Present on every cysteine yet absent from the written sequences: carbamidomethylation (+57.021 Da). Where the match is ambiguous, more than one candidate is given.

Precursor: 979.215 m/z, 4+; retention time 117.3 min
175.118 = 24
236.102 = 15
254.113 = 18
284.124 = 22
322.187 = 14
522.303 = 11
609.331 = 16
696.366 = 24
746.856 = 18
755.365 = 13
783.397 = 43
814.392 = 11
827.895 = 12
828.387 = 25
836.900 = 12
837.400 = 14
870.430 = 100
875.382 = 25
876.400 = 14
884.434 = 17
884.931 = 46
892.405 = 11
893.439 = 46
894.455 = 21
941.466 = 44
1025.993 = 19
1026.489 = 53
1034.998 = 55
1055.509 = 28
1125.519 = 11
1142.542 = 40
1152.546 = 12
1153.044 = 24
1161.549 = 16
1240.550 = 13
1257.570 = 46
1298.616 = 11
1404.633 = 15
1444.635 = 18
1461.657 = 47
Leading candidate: QQQHQQNPNLVGHYLPGEPSSIGFDSNASSSSSLFR (very high)
PTMs: none | Intensity explained: 86% | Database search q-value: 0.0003 | Order taken from the database: Q1-N7, P8-H13, P16-E18, P19-I22, S33-L34
Annotated peaks:
| m/z | ion |
|---|---|
| 175.118 | y1 |
| 322.187 | y2 |
| 522.303 | y4 |
| 609.331 | y5 |
| 696.366 | y6 |
| 783.397 | y7 |
| 870.430 | y8 |
| 941.466 | y9 |
| 1055.509 | y10 |
| 1142.542 | y11 |
| 1257.570 | y12 |
| 1404.633 | y13 |
| 1461.657 | y14 |
| 892.405 | b7 |
| 755.365 | b13 2+ |
| 836.900 | b14 2+ |
| 893.439 | b15 2+ |
| 1034.998 | b18 2+ |
| 1125.519 | y11-NH3 |
| 1240.550 | y12-NH3 |
| 1444.635 | y14-NH3 |
| 1298.616 | b11-NH3 |
| 746.856 | b13-NH3 2+ |
| 827.895 | b14-H2O 2+ |
| 828.387 | b14-NH3 2+ |
| 884.434 | b15-H2O 2+ |
| 884.931 | b15-NH3 2+ |
| 1025.993 | b18-H2O 2+ |
| 1026.489 | b18-NH3 2+ |
| 1161.549 | b21-H2O 2+ |
| 284.124 | int PGE |
| 837.400 | b14 2+ isotope |

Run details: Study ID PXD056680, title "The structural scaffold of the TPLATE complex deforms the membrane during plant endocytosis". Organism: Arabidopsis thaliana. Peptides were produced with trypsin as the protease.